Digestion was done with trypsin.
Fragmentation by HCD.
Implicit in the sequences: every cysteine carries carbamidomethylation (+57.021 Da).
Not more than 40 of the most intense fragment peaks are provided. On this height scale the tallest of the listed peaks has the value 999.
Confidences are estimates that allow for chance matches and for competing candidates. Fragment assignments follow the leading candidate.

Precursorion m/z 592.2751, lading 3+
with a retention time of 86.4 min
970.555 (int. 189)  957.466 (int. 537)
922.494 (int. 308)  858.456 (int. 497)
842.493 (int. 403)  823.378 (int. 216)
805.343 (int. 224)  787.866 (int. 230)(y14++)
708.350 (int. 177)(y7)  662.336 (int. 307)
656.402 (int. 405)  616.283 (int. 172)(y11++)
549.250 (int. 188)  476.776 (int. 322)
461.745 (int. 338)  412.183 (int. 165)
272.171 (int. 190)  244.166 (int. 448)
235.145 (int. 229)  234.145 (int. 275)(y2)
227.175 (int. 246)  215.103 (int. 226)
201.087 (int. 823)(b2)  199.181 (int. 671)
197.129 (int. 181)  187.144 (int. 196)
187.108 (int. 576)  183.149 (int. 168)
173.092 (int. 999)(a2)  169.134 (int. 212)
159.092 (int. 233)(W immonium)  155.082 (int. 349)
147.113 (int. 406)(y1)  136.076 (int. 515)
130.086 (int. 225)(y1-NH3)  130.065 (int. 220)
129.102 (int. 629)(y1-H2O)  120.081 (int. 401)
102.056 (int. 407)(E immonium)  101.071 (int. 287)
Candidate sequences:
* AEETISWLDSNTTASK and a sodium ion in place of a proton (+21.982 Da), position not fixed by the fragments [40%]
Measured neutral mass: 1773.803 Da